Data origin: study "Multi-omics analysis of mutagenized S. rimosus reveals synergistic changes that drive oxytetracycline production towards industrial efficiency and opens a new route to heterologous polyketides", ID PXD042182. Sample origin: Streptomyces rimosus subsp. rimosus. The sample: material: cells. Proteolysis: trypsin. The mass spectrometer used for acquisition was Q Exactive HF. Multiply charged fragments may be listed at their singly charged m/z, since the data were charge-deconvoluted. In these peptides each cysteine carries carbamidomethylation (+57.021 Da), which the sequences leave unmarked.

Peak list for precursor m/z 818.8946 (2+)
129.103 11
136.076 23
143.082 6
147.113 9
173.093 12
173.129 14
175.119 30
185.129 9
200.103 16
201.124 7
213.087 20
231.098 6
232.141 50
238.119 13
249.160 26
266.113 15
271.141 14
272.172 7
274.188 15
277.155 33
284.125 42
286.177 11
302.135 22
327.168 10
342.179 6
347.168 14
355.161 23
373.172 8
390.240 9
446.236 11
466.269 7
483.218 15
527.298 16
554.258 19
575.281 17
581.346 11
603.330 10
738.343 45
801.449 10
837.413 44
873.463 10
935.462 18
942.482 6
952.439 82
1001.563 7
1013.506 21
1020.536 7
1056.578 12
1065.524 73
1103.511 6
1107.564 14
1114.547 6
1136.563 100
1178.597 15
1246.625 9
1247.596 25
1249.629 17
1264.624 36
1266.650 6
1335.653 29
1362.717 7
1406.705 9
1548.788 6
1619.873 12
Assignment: ETAAQALDVYEVDGR
Probability correct: 99%
Calculated monoisotopic mass: 1635.7740 Da | Matched intensity: 66% | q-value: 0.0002 | Protein match: Holliday junction branch migration complex subunit RuvB (ruvB, A0ABY3ZAW5) | Position in protein: 257-271 | Protein's organism: Streptomyces rimosus
Ion assignments:
129.103 11 unassigned
136.076 23 Imm-Y
143.082 6 int(AA)
147.113 9 unassigned
173.093 12 int(TA)
173.129 14 unassigned
175.119 30 y1
185.129 9 int(AL)
200.103 16 int(AQ)
201.124 7 unassigned
213.087 20 b2-H2O
231.098 6 b2
232.141 50 y2
238.119 13 unassigned
249.160 26 unassigned
266.113 15 unassigned
271.141 14 int(AAQ)
272.172 7 unassigned
274.188 15 unassigned
277.155 33 unassigned
284.125 42 b3-H2O
286.177 11 unassigned
302.135 22 b3
327.168 10 unassigned
342.179 6 int(AAQA)
347.168 14 y3
355.161 23 b4-H2O
373.172 8 b4
390.240 9 unassigned
446.236 11 y4
466.269 7 unassigned
483.218 15 b5-H2O
527.298 16 unassigned
554.258 19 b6-H2O
575.281 17 y5
581.346 11 unassigned
603.330 10 unassigned
738.343 45 y6
801.449 10 unassigned
837.413 44 y7
873.463 10 unassigned
935.462 18 unassigned
942.482 6 unassigned
952.439 82 y8
1001.563 7 unassigned
1013.506 21 unassigned
1020.536 7 unassigned
1056.578 12 unassigned
1065.524 73 y9
1103.511 6 unassigned
1107.564 14 unassigned
1114.547 6 unassigned
1136.563 100 y10
1178.597 15 unassigned
1246.625 9 unassigned
1247.596 25 y11-NH3
1249.629 17 unassigned
1264.624 36 y11
1266.650 6 unassigned
1335.653 29 y12
1362.717 7 unassigned
1406.705 9 y13
1548.788 6 unassigned
1619.873 12 unassigned